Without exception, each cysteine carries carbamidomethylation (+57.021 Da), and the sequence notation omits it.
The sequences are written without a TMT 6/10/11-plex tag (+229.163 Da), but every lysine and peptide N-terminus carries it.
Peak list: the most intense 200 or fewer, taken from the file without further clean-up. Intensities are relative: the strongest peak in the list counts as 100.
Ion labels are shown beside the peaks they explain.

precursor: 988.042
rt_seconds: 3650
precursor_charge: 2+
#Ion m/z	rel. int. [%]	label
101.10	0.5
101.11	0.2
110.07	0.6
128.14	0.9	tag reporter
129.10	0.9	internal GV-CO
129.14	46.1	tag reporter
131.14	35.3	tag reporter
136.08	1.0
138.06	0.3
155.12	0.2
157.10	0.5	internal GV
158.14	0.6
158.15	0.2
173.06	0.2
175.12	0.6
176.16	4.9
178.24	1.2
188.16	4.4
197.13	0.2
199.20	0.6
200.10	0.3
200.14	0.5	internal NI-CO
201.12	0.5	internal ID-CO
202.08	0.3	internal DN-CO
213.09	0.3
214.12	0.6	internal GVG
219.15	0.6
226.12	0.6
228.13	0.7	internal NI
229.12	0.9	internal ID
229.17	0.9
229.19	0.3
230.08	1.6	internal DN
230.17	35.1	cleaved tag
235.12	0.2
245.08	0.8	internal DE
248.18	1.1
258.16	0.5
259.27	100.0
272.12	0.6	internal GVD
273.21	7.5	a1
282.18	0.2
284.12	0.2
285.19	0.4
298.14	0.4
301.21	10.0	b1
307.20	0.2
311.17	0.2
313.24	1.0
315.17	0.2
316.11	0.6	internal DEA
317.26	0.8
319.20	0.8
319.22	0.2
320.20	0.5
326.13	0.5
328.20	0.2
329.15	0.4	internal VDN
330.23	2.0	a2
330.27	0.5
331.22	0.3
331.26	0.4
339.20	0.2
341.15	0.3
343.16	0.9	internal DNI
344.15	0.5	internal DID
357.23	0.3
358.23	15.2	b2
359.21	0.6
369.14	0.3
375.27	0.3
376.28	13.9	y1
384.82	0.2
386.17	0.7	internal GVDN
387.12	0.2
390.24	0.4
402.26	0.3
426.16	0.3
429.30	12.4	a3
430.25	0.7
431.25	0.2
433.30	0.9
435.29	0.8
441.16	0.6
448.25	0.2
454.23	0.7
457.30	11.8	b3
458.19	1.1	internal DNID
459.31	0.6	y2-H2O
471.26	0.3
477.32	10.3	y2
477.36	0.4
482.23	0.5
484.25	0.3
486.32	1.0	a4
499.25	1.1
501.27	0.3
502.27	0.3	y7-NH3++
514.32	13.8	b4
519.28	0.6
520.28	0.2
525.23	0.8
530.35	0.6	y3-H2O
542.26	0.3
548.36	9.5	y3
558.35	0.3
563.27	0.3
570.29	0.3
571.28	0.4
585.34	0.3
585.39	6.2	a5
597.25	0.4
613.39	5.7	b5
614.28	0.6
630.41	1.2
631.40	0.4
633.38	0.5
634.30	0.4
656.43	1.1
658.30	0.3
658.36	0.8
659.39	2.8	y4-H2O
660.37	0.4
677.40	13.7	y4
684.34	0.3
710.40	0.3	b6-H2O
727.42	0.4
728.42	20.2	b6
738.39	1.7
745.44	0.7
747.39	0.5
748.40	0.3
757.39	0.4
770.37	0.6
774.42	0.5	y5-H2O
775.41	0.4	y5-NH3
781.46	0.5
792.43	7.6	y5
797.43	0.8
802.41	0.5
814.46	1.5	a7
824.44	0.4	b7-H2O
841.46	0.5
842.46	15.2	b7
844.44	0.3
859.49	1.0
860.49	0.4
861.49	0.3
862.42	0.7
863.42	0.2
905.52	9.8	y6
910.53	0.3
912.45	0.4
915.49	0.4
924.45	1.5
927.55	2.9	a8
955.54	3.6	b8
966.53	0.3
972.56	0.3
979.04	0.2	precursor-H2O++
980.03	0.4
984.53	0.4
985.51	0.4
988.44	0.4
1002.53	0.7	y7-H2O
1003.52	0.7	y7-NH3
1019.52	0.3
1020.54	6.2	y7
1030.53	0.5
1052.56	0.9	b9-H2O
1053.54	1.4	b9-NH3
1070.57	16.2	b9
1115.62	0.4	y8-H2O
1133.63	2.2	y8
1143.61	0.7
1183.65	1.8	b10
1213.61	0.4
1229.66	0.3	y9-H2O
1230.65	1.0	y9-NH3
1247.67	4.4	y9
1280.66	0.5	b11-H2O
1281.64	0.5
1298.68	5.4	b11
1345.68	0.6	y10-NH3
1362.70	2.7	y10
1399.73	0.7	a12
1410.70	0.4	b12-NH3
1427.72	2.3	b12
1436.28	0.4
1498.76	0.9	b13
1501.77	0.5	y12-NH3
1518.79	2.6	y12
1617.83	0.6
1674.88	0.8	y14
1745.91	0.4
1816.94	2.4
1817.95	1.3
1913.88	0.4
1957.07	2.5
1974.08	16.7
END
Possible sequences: {"AGVGVDNIDIDEATK": "very high, 99%"}
Molecular formula: C79[13C]8H145N19[15N]2O30
Calculated mass: 1974.0675 Da
Explained intensity: 67%
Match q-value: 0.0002
Observed mass: 1974.069 Da
Order not shown by the fragments: none

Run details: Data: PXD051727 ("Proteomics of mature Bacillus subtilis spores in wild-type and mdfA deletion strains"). In terms of species, the sample is from Bacillus subtilis PY79. Experimental condition: strain: PY79; material: mature spores; extract: high pH reversed-phase peptide fraction; fraction: 2. Digested with trypsin. The experiment used Orbitrap Fusion as its mass spectrometer.